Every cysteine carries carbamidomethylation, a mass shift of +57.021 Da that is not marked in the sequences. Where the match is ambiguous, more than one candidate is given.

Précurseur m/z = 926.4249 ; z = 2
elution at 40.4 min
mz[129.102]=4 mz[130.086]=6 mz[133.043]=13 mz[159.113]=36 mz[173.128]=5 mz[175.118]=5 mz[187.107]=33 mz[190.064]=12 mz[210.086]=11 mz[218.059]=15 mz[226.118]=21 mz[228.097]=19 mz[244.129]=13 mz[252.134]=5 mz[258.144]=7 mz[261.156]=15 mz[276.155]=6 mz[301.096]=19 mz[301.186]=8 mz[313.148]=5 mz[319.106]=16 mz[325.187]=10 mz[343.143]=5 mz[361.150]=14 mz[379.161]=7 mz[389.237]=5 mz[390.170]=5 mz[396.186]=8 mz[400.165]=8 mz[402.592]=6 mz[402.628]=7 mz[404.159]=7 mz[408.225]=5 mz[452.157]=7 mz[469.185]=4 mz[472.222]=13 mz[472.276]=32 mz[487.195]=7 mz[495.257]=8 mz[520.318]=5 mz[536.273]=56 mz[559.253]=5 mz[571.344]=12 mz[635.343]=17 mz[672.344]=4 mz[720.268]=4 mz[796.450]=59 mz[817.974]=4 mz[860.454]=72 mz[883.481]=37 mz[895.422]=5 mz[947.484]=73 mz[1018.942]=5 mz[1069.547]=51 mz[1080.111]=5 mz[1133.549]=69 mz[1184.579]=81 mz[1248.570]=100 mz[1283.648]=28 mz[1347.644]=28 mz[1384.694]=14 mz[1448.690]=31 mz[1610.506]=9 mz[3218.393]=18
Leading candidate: SVGCTVDGESPQVM(+15.99)IEK
Confidence in the match: 99%
PTMs: oxidation on M14 | Theoretical neutral mass: 1850.8390 Da | Precursor mass error: -2.0 ppm | Backbone bonds with an ion: 12 of 16 | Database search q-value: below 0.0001 | Source protein: Large ribosomal subunit protein uL11 (G4V9G5) | Residues: 138-154 | Organism: Schistosoma mansoni | Order not shown by the fragments: S1-V2, G8-E9, P11-Q12, E16-K17
Annotation:
* 129.10 = y1-H2O
* 130.09 = y1-NH3
* 133.04 = immonium C(cam)
* 159.11 = a2
* 187.11 = b2
* 190.06 = internal-GC-CO
* 218.06 = internal-GC
* 226.12 = b3-H2O
* 244.13 = b3
* 258.14 = y2-H2O
* 276.16 = y2
* 301.10 = internal-GCT-H2O
* 313.15 = internal-SPQ
* 319.11 = internal-GCT
* 325.19 = internal-PQV
* 343.14 = internal-CTV-H2O
* 361.15 = internal-CTV
* 389.24 = y3
* 390.17 = internal-M(+15.99)IE
* 404.16 = b4
* 472.22 = internal-PQVM(+15.99)
* 472.28 = y4-CH4SO
* 487.20 = b5-H2O
* 536.27 = y4
* 571.34 = y5-CH4SO
* 635.34 = y5
* 796.45 = y7-CH4SO
* 860.45 = y7
* 883.48 = y8-CH4SO
* 947.48 = y8
* 1069.55 = y10-CH4SO
* 1133.55 = y10
* 1184.58 = y11-CH4SO
* 1248.57 = y11
* 1283.65 = y12-CH4SO
* 1347.64 = y12
* 1384.69 = y13-CH4SO
* 1448.69 = y13

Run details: The biological source of the sample is Schistosoma mansoni. Reanalysis of shotgun proteomics data from dissected esophageal fragments of adult Schistosoma mansoni worms, aimed at characterising esophageal gland proteins (such as MEG proteins) as potential vaccine antigens. The original design compared esophageal fragments with the posterior male body as a reference proteome. Dissected worm fragments were sonicated, denatured with RapiGest, reduced, alkylated and trypsin-digested; 700 ng of peptides per run were separated over a 90 min gradient on a Q Exactive HF in positive mode with Top16 DDA. Sample conditions: material: esophageal fragment of adult worm; time: adult, 45 days after mouse infection. The protein sample was treated with trypsin for digestion. Instrument = Q Exactive HF.